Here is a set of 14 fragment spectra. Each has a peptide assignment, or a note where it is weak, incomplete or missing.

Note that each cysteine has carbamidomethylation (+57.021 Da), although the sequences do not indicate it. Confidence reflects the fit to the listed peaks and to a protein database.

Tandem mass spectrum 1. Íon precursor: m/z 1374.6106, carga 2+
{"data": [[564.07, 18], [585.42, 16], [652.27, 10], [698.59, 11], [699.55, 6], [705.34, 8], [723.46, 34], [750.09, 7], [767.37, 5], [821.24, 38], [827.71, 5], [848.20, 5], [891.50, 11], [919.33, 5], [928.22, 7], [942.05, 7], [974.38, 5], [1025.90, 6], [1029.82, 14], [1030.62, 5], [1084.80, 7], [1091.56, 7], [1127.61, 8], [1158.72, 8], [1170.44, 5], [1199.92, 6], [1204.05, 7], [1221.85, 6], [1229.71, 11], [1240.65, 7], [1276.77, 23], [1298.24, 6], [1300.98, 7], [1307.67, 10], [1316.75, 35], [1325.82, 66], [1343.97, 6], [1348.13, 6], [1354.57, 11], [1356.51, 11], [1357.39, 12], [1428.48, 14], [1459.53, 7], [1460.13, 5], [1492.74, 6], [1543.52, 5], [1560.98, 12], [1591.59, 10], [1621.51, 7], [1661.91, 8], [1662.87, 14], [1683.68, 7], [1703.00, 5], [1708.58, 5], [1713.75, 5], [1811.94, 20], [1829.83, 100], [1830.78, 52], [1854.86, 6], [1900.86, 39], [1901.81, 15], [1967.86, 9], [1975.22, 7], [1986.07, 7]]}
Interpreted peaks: y5 585.42, y6 +L 698.59, y7 +E 827.71, y9 +TT 1029.82, y10 +E 1158.72, y11 +A 1229.71, y14 +TTE 1560.98, y15 +T 1661.91, y17 +PA 1829.83, y18 +A 1900.86, b7 848.20, b8 +A 919.33, y17-H2O 1811.94, y18-H2O 2+ 942.05, y23-H3PO4 2+ 1199.92, b5-H3PO4 564.07, b7-H3PO4 750.09, b8-H3PO4 821.24, b11-H2O 1170.44, b15-H3PO4 1492.74, a8 891.50, precursor-H3PO4 2+ 1325.82, y6 isotope 699.55, y17 isotope 1830.78, y18 isotope 1901.81
Possible sequences: {"AT(+79.97)T(+79.97)EVGEAPATTTEAETTELPEIVK": "99%"}
Chemical formula: C110H184N26O51P2; Error: -0.5 ppm; Bonds covered: 10 of 24; Measured neutral mass: 2747.207 Da

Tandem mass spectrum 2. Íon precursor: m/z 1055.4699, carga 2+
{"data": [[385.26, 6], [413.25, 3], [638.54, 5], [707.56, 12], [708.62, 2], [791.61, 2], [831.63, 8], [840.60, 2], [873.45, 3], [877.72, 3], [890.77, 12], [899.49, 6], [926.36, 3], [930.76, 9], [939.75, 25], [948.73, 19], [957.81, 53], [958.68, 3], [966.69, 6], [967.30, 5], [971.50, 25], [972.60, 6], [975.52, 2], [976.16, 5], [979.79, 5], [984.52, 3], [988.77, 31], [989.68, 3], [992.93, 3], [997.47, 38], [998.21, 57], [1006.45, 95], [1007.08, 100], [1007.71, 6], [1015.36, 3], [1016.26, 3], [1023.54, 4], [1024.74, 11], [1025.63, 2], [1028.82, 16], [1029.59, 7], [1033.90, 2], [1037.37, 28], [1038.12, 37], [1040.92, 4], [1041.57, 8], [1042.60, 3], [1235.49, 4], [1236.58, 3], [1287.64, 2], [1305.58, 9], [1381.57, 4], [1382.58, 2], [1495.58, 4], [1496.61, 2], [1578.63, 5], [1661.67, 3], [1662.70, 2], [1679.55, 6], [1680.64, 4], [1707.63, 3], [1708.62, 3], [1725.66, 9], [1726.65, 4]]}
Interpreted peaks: y4 413.25, y11 1041.57, y13 +PS(+79.97) 1305.58, y16 +PRS(+79.97) 1725.66, b3 +RVE 385.26, b5 +PR 638.54, b12 1381.57, b13 +N 1495.58, y10-H2O 926.36, y11-H2O 1023.54, y13-H2O 1287.64, y16-H2O 1707.63, b6-H3PO4 707.56, b8-H3PO4 971.50, b10-H2O 1235.49, b14-H2O 1578.63, b17-H3PO4 2+ 899.49, precursor-H3PO4 2+ 1006.45, b6-H3PO4 isotope 708.62, b8-H3PO4 isotope 972.60, y11 isotope 1042.60, b12 isotope 1382.58, b13 isotope 1496.61, y16 isotope 1726.65
Possible sequences: {"RVEPRS(+79.97)PS(+79.97)PSGANTTPTPV": "75%", "RVEPRS(+79.97)PSPS(+79.97)GANTTPTPV": "5%"}
The fragments leave the site open.
Measured neutral mass: 2108.925 Da

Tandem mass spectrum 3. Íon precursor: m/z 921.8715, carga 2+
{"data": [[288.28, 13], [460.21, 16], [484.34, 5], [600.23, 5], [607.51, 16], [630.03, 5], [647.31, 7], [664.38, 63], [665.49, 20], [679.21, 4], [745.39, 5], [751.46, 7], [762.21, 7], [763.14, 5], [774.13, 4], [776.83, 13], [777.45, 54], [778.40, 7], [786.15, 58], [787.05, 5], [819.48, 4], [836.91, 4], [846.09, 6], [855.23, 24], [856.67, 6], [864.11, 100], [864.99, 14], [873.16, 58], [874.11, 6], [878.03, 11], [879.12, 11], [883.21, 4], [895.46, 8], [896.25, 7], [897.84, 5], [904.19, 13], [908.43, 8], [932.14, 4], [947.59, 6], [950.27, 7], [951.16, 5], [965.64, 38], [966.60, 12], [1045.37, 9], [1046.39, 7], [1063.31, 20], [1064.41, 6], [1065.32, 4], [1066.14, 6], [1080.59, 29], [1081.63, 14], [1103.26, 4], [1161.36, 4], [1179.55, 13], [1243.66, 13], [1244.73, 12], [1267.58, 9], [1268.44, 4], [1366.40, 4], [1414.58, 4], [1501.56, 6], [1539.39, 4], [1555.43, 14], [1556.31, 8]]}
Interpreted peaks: y2 +LR 288.28, y4 +GD 460.21, y5 +F 607.51, y6 +G 664.38, y7 +L 777.45, y8 +M 908.43, y9 +G 965.64, y10 +D 1080.59, y11 +Y 1243.66, y13 +GN 1414.58, y14 +S 1501.56, y14 2+ 751.46, b6 600.23, b11 1179.55, b15 1555.43, y6-NH3 647.31, y9-H2O 947.59, y15-H3PO4 2+ 786.15, b7-H2O 745.39, b11-H2O 1161.36, b13-NH3 1366.40, precursor-H3PO4 2+ 873.16, y6 isotope 665.49, y7 isotope 778.40, y9 isotope 966.60, y11 isotope 1244.73, b15 isotope 1556.31
Possible sequences: {"SSS(+79.97)SGNYDGMLGFGDLR": "35%", "S(+79.97)SSSGNYDGMLGFGDLR": "30%", "SS(+79.97)SSGNYDGMLGFGDLR": "25%", "SSSS(+79.97)GNYDGMLGFGDLR": "5%"}
The fragments leave the site open.
Measured neutral mass: 1841.728 Da

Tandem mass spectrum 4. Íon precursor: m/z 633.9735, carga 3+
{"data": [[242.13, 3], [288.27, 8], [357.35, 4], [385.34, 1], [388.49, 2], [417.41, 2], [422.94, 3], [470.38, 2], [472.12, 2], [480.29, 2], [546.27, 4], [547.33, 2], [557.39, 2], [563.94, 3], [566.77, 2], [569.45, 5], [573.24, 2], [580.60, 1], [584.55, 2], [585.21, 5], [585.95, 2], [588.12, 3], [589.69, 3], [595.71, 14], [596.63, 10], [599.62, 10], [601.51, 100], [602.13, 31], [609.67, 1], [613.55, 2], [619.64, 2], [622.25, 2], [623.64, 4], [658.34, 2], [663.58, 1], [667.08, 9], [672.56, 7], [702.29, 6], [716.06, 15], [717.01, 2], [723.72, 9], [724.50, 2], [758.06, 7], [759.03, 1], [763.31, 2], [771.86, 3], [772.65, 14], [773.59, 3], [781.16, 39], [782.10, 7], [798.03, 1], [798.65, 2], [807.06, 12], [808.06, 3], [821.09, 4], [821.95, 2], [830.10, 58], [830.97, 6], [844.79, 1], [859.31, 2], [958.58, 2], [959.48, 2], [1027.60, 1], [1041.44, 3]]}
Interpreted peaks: y2 +LR 288.27, y4 +EE 546.27, y6 2+ +TK 388.49, y11 2+ 672.56, y12 2+ +S 716.06, y13 2+ +L 772.65, y14 2+ +D 830.10, b2 +LK 242.13, b3 +D 357.35, b4 +L 470.38, b14 2+ 807.06, y10-H3PO4 2+ 588.12, y11-H3PO4 2+ 623.64, y12-H3PO4 2+ 667.08, y13-H3PO4 2+ 723.72, y14-H3PO4 2+ 781.16, b10-H3PO4 1027.60, b14-H3PO4 2+ 758.06, precursor-H3PO4 3+ 601.51, y4 isotope 547.33
Possible sequences: {"LKDLSASQDS(+79.97)TKEELR": "80%", "LKDLSASQDST(+79.97)KEELR": "15%"}
The fragments leave the site open.
Measured neutral mass: 1898.899 Da

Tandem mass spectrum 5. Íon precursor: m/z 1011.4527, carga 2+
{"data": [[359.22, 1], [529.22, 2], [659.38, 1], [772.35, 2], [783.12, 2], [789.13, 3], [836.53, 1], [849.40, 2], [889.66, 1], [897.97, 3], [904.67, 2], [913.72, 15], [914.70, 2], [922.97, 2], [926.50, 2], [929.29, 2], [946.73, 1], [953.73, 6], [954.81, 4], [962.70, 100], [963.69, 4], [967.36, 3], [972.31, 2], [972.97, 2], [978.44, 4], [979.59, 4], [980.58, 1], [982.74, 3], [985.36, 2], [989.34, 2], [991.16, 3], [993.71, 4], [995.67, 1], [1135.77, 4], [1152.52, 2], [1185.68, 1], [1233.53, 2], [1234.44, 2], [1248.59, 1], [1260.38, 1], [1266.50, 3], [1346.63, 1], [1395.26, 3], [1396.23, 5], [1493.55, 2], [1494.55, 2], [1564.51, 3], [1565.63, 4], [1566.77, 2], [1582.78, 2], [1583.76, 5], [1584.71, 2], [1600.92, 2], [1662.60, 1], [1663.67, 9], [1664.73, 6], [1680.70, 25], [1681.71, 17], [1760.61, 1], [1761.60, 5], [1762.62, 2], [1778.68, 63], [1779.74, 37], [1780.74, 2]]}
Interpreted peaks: y5 529.22, y10 1233.53, y15 2+ 897.97, b12 1493.55, b13 +A 1564.51, b14 +V 1663.67, b15 +D 1778.68, y8-NH3 978.44, y11-H3PO4 1248.59, b9-H3PO4 929.29, b11-H3PO4 1266.50, b14-H3PO4 1565.63, b15-H3PO4 1680.70, b15-NH3 1761.60, precursor-H3PO4 2+ 962.70, y10 isotope 1234.44, b12 isotope 1494.55, b14-H3PO4 isotope 1566.77, b14 isotope 1664.73, b15-H3PO4 isotope 1681.71, b15-NH3 isotope 1762.62, b15 isotope 1779.74
Possible sequences: {"NLYGEVIGT(+79.97)RT(+79.97)EAVDPK": "99%"}
Chemical formula: C81H134N22O34P2; Error: +0.0 ppm; Bonds covered: 6 of 16; Measured neutral mass: 2020.891 Da

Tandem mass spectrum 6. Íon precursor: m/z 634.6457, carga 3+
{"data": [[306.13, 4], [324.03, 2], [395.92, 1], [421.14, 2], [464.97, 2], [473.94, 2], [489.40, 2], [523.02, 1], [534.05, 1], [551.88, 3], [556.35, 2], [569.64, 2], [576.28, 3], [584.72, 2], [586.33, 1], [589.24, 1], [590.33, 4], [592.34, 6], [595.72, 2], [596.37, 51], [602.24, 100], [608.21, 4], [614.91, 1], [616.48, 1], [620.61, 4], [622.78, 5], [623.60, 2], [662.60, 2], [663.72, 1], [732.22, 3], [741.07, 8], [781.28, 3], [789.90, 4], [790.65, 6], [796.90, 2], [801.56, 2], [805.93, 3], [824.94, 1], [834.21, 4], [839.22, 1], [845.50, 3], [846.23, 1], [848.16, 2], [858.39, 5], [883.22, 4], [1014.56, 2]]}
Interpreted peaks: y5 489.40, y6 +S 576.28, y9 +GPQ 858.39, y15 2+ 789.90, y17 2+ +GE 883.22, y11-H3PO4 1014.56, y15-H3PO4 2+ 741.07, y16-H2O 2+ 845.50, y17-H3PO4 2+ 834.21, b3-H2O 306.13, b9-H3PO4 2+ 473.94, precursor-H3PO4 3+ 602.24
Possible sequences: {"HGEPLKKS(+79.97)SGPQSGGVTR": "50%", "HGEPLKKSS(+79.97)GPQSGGVTR": "50%"}
The fragments leave the site open.
Measured neutral mass: 1900.915 Da

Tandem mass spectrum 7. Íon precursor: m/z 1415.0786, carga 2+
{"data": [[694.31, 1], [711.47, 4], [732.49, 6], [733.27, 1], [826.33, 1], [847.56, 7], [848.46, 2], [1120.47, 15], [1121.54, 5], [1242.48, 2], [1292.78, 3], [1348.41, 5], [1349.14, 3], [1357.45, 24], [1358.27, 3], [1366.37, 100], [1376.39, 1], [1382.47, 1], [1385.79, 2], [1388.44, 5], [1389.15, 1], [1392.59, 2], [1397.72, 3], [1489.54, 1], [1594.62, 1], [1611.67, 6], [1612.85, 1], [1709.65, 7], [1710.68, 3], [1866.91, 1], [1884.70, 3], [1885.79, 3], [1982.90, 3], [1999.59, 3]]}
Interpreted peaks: y6 711.47, y11 1242.48, y15 1709.65, y18 +ASD 1982.90, b6 732.49, b7 +D 847.56, b10 +ASD 1120.47, y12-NH3 1392.59, y15-H3PO4 1611.67, y18-H3PO4 1884.70, b14-H3PO4 1489.54, precursor-H3PO4 2+ 1366.37, b7 isotope 848.46, b10 isotope 1121.54, y15-H3PO4 isotope 1612.85, y15 isotope 1710.68, y18-H3PO4 isotope 1885.79
Possible sequences: {"RSFLLDDASDGNES(+79.97)GTEEDQSAFMK": "85%", "RSFLLDDASDGNESGT(+79.97)EEDQSAFMK": "5%"}
The fragments leave the site open.
Chemical formula: C113H174N31O50PS; Error: -2.0 ppm; Bonds covered: 5 of 24; Measured neutral mass: 2828.143 Da

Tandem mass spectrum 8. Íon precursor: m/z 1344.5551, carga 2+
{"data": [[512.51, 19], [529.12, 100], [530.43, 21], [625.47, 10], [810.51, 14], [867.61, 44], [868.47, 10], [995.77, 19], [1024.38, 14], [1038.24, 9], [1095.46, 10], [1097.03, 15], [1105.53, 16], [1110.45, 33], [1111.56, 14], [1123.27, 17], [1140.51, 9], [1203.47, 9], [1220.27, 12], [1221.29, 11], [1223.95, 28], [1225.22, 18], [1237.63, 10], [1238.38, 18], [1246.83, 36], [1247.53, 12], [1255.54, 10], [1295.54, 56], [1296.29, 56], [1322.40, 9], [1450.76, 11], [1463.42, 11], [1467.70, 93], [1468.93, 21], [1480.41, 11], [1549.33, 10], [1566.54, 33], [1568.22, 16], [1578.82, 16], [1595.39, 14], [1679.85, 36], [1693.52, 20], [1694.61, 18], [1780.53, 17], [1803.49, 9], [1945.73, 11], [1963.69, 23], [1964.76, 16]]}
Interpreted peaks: y4 529.12, y7 +PAI 810.51, y8 +G 867.61, y10 +DQ 1110.45, y13 +DEL 1467.70, y14 +V 1566.54, y15 +L 1679.85, y18 2+ +DS(+79.97)L 1038.24, y19 2+ +D 1095.46, b14 1693.52, y5-NH3 625.47, y13-NH3 1450.76, b9-H3PO4 1024.38, b10-H3PO4 1123.27, b10-H2O 1203.47, b11-H3PO4 1238.38, b13-H3PO4 1480.41, b14-H3PO4 1595.39, b15-H2O 1803.49, b16-H3PO4 1780.53, precursor-H3PO4 2+ 1295.54, y8 isotope 868.47, y10 isotope 1111.56, b14 isotope 1694.61
Possible sequences: {"TDDS(+79.97)DDS(+79.97)LLVDELDQGPAIPWAR": "35%", "T(+79.97)DDSDDS(+79.97)LLVDELDQGPAIPWAR": "35%", "T(+79.97)DDS(+79.97)DDSLLVDELDQGPAIPWAR": "30%"}
The fragments leave the site open.
Measured neutral mass: 2687.096 Da

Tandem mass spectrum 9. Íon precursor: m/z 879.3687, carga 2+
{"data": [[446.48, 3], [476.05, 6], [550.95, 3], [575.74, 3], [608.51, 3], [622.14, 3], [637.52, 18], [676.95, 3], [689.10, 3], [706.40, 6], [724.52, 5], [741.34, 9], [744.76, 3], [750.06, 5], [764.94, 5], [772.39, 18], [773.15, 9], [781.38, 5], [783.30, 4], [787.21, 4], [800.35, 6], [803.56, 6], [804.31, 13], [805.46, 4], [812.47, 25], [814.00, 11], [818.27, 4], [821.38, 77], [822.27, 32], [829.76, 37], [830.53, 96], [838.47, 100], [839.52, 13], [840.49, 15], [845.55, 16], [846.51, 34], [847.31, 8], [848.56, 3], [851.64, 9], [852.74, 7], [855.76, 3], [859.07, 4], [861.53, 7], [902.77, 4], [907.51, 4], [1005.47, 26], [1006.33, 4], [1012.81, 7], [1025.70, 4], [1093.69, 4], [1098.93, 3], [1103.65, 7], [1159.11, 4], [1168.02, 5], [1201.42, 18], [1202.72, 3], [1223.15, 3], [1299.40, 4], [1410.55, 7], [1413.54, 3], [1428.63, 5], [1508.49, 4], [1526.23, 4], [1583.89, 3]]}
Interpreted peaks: y4 476.05, y7 +PPA 741.34, y8 +P 838.47, y9 +S(+79.97) 1005.47, y11 +PV 1201.42, y15 2+ 800.35, b14 1413.54, y8-NH3 821.38, y9-H3PO4 907.51, y11-H3PO4 1103.65, b15-H3PO4 1428.63, b15-H2O 1508.49, precursor-H3PO4 2+ 830.53, y8-NH3 isotope 822.27, y8 isotope 839.52
Possible sequences: {"TGGS(+79.97)SSPVS(+79.97)PPPAMIGR": "50%", "TGGSSS(+79.97)PVS(+79.97)PPPAMIGR": "25%", "TGGSS(+79.97)SPVS(+79.97)PPPAMIGR": "20%", "T(+79.97)GGSSSPVS(+79.97)PPPAMIGR": "5%"}
The fragments leave the site open.
Measured neutral mass: 1756.723 Da

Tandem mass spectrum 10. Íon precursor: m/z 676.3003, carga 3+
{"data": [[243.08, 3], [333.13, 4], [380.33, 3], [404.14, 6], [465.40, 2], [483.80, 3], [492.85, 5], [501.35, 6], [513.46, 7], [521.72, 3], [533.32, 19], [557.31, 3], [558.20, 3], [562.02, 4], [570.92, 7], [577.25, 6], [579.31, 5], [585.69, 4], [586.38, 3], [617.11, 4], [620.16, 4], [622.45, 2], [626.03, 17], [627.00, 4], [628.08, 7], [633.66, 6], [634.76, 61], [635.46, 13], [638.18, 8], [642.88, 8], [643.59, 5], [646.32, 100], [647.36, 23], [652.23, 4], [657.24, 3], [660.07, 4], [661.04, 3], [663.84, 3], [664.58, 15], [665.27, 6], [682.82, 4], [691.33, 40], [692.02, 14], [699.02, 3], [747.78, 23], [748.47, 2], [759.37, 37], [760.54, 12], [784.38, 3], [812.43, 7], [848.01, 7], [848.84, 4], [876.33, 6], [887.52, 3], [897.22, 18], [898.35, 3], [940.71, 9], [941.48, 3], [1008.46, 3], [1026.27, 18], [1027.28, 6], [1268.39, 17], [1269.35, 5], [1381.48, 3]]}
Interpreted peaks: y3 +GEK 333.13, y4 +A 404.14, y5 +E 533.32, y6 +I 646.32, y7 +I 759.37, y7 2+ 380.33, y8 +Q 887.52, y9 2+ +N 501.35, y11 2+ +LE 622.45, b7 897.22, b8 +E 1026.27, b10 +NQ 1268.39, b10 2+ 634.76, b11 +I 1381.48, b11 2+ 691.33, b12 2+ +I 747.78, b13 2+ +E 812.43, b14 2+ +A 848.01, b15 2+ +G 876.33, b5-NH3 638.18, b9-H3PO4 2+ 521.72, b10-H3PO4 2+ 585.69, b12-H3PO4 2+ 699.02, b10-H2O 2+ or b10-NH3 2+ 626.03, b16 2+ or y16-H2O 2+ 940.71, y6 isotope 647.36, y7 isotope 760.54, b7 isotope 898.35, b8 isotope 1027.28, b10 isotope 1269.35
Possible sequences: {"(+42.01)-SDS(+79.97)DKELENQIIEAGEK": "60%", "(+42.01)-S(+79.97)DSDKELENQIIEAGEK": "35%"}
The fragments leave the site open.
Measured neutral mass: 2025.879 Da

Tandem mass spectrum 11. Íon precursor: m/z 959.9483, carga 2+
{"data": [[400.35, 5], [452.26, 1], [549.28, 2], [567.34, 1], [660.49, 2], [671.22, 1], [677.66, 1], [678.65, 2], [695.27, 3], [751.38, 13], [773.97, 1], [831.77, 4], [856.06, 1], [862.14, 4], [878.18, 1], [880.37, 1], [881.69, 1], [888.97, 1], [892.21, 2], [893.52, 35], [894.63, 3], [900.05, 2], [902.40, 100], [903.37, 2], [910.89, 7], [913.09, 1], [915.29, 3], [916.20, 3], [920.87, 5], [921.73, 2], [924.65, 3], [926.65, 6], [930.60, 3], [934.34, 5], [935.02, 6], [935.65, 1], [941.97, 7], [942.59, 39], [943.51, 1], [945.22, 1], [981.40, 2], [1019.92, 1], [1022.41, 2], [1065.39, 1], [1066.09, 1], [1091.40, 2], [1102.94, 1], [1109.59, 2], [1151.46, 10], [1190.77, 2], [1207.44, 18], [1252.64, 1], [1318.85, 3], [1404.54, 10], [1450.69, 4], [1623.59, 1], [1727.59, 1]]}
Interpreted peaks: y3 +PQR 400.35, y4 +S(+79.97) 567.34, y6 +PS 751.38, y8 +TE 981.40, y10 +PE 1207.44, y12 +NE 1450.69, y4-H2O 549.28, y10-H3PO4 1109.59, b6-NH3 695.27, b10-NH3 1151.46
Possible sequences: {"QKLVNEPETEPSS(+79.97)PQR": "95%"}
Chemical formula: C77H128N23O32P; Error: -0.7 ppm; Bonds covered: 6 of 15; Measured neutral mass: 1917.882 Da

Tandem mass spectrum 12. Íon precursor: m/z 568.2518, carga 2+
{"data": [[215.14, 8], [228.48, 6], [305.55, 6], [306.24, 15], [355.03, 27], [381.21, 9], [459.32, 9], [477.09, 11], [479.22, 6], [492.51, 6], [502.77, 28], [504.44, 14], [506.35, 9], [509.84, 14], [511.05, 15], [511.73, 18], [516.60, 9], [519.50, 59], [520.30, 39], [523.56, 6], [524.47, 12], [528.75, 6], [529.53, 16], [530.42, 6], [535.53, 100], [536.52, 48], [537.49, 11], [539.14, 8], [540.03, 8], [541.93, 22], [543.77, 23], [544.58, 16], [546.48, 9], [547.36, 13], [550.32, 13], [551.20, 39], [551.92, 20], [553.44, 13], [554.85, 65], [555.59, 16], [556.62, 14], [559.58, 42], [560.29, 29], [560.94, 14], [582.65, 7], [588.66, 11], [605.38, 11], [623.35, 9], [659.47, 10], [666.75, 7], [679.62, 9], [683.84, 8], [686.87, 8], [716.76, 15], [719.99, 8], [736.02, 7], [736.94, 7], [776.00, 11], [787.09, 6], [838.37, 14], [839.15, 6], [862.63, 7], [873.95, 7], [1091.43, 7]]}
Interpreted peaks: nothing assigned
Possible sequences: not identified
Measured neutral mass: 1134.489 Da

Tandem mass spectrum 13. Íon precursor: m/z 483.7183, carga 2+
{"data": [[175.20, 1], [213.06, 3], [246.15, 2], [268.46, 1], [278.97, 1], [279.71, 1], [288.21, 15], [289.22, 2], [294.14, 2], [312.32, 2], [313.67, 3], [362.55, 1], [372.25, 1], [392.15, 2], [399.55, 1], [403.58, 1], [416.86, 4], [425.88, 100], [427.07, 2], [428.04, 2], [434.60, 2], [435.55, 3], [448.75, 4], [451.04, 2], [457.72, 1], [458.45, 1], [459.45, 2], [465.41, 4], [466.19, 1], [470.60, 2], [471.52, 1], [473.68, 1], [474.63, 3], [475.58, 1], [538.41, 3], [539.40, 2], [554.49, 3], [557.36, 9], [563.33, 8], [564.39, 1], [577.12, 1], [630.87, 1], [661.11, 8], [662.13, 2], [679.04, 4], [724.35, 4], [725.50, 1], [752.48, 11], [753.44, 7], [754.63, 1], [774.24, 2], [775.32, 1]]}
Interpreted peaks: y2 +IR 288.21, y5 +PGD 557.36, y6 +S(+79.97) 724.35, y6-H3PO4 2+ 313.67, b3-H3PO4 312.32, b3-H2O 392.15, b6-H2O 661.11, b6-H2O isotope 662.13, y6 isotope 725.50
Possible sequences: {"EIS(+79.97)PGDIR": "80%"}
Measured neutral mass: 965.422 Da

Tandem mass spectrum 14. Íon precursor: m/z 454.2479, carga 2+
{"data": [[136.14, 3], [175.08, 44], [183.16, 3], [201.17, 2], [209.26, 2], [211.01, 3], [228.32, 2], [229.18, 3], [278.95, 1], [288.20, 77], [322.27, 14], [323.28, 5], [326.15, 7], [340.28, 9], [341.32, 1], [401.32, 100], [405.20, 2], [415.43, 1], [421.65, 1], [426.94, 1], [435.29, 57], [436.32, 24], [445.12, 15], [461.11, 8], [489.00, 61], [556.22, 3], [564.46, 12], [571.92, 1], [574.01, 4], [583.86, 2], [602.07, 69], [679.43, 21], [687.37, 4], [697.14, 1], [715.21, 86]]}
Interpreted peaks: y1 +R 175.08, y2 +L 288.20, y3 +L 401.32, y4 +Y 564.46, y5 +D 679.43, y5 2+ 340.28, b2 +EV 229.18, b2-H2O 211.01, b3-H2O 326.15, a2 201.17, precursor-H2O 2+ 445.12, Imm-Y 136.14
Possible sequences: {"EVDYLLR": "45%", "EVDYLIR": "45%"}
These differ only by I and L, which have the same mass.
Measured neutral mass: 906.481 Da

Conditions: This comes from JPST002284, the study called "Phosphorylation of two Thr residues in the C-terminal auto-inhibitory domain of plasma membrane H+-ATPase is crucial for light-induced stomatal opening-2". The sample under study is from Arabidopsis thaliana. The protease used was trypsin. Acquisition instrument: LTQ Orbitrap. Expect fragment mass errors of up to 0.5 m/z.